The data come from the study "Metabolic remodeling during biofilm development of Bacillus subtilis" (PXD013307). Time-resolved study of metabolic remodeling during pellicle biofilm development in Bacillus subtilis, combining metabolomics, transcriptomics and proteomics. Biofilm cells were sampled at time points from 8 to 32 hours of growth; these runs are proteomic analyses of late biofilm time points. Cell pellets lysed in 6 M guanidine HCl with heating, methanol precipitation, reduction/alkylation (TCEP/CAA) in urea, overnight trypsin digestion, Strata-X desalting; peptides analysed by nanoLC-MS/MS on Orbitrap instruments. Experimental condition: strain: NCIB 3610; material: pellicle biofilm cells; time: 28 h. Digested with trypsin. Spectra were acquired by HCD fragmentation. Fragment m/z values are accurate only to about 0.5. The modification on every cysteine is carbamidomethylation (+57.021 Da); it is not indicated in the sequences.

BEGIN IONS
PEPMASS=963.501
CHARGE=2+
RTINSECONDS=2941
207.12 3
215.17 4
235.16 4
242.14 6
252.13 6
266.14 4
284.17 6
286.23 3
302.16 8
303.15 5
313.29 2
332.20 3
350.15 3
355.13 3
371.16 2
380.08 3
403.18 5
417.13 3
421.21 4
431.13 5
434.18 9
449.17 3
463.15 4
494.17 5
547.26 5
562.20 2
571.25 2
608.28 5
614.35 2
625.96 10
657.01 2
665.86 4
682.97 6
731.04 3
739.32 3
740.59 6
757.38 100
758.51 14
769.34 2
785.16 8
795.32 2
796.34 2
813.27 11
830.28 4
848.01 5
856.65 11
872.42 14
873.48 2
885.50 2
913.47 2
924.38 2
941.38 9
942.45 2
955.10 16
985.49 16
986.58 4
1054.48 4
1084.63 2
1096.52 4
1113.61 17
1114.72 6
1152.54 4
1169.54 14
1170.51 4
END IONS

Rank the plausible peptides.
VDSFLNHQIDPLLMQR
Confidence: confident

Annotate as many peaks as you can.
b2 at 215.17 | b3-18 at 284.17 | b3 at 302.16 | y2 at 303.15 | y3-17 at 417.13 | a4 at 421.21 | b4-18 at 431.13 | y3 at 434.18 | b4 at 449.17 | y4 at 547.26 | b5 at 562.20 | y10^2+ at 625.96 | y6 at 757.38 | y6 13C at 758.51 | b7-18 at 795.32 | b7-17 at 796.34 | b7 at 813.27 | y14^2+ at 856.65 | y7 at 872.42 | y7 13C at 873.48 | b8-17 at 924.38 | b8 at 941.38 | b8 13C at 942.45 | y8 at 985.49 | y8 13C at 986.58 | b9 at 1054.48 | y9-17 at 1096.52 | y9 at 1113.61 | y9 13C at 1114.72 | b10-17 at 1152.54 | b10 at 1169.54 | b10 13C at 1170.51

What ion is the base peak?
The peak at m/z 757.38 belongs to y6, i.e. the last 6 residues (PLLMQR), charge 1+.

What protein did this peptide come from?
Xanthine phosphoribosyltransferase (xpt, P42085), residues 22 to 37.